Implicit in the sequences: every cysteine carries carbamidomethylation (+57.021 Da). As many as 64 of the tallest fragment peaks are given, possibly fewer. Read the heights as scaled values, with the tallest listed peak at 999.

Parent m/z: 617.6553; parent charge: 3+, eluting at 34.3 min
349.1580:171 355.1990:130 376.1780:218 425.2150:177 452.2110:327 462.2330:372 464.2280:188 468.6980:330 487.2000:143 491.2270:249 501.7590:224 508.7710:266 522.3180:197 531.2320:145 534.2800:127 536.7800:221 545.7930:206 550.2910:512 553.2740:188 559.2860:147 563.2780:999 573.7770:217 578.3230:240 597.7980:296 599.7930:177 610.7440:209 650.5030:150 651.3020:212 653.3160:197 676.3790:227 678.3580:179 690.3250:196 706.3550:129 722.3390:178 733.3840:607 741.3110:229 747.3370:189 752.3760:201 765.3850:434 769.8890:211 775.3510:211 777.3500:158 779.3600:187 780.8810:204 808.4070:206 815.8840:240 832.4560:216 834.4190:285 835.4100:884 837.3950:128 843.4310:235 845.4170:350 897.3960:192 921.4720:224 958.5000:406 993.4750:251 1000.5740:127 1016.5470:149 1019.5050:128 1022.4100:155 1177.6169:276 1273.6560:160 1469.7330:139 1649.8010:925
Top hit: ALQAGHWAPSVGLTDATR [90%]
Modified residues: none
Precursor error: +0.3 ppm
Bonds covered: 7 of 17
Protein: Nicotinate-nucleotide--dimethylbenzimidazole phosphoribosyltransferase (cobT, A0A1M5KGD9)
Position in protein: 30-47
Protein's organism: Flavobacterium johnsoniae
Measured neutral mass: 1849.944 Da
Order not fixed by the main ion series: A1-Q3, A4-H6, W7-A8, P9-S10, G12-L13, D15-R18
Explained peaks:
349.1580 171 none
355.1990 130 int(APSV)
376.1780 218 none
425.2150 177 none
452.2110 327 none
462.2330 372 y4
464.2280 188 none
468.6980 330 none
487.2000 143 none
491.2270 249 none
501.7590 224 none
508.7710 266 y10++
522.3180 197 none
531.2320 145 none
534.2800 127 none
536.7800 221 none
545.7930 206 none
550.2910 512 none
553.2740 188 none
559.2860 147 none
563.2780 999 y5
573.7770 217 none
578.3230 240 none
597.7980 296 none
599.7930 177 none
610.7440 209 none
650.5030 150 none
651.3020 212 none
653.3160 197 none
676.3790 227 none
678.3580 179 none
690.3250 196 none
706.3550 129 none
722.3390 178 none
733.3840 607 y7
741.3110 229 none
747.3370 189 none
752.3760 201 none
765.3850 434 none
769.8890 211 y15++
775.3510 211 none
777.3500 158 none
779.3600 187 none
780.8810 204 none
808.4070 206 none
815.8840 240 none
832.4560 216 y8
834.4190 285 none
835.4100 884 b8
837.3950 128 none
843.4310 235 none
845.4170 350 none
897.3960 192 none
921.4720 224 none
958.5000 406 none
993.4750 251 none
1000.5740 127 none
1016.5470 149 y10
1019.5050 128 b10
1022.4100 155 none
1177.6169 276 none
1273.6560 160 y12
1469.7330 139 none
1649.8010 925 y16-NH3

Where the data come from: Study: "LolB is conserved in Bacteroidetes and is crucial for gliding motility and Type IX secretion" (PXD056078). Sample species: Flavobacterium johnsoniae. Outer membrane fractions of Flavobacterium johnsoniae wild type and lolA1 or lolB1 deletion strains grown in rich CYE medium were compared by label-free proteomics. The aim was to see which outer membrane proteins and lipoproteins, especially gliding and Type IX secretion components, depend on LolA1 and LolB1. Digestion was done with trypsin. Source instrument: timsTOF Pro.